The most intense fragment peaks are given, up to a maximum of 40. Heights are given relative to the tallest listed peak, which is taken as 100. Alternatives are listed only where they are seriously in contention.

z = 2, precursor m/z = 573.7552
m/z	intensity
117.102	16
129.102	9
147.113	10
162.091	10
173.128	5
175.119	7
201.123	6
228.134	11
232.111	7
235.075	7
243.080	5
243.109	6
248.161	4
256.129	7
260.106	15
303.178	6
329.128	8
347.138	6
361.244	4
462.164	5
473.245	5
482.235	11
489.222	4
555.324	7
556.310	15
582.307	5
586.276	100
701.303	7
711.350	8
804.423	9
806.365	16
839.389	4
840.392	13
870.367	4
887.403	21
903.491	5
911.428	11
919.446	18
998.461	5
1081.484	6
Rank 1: VC(cam)SVDPPGC(cam)R (confident)
Modified residues: carbamidomethylation on C2 and carbamidomethylation on C9
Formula: C45H75N15O16S2
Intensity explained: 42%
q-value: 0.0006
Precursor neutral mass: 1145.496 Da
Interpreted peaks: 175.12 is y(1) | 489.22 is y(4) | 586.28 is y(5) | 701.30 is y(6) | 887.40 is y(8) | 260.11 is b(2) | 347.14 is b(3) | 329.13 is b(3)-H2O | 232.11 is a(2) | 462.16 is int C(cam)SVD

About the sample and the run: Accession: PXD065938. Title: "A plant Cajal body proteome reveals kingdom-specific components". Species: Nicotiana benthamiana. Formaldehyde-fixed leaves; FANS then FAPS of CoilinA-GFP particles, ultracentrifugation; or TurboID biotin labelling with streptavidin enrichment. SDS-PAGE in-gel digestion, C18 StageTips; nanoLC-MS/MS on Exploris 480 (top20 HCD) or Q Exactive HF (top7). Digestion of the proteins employed trypsin. The peak lists were processed by MaxQuant, which moves fragments of known charge to their 1+ m/z.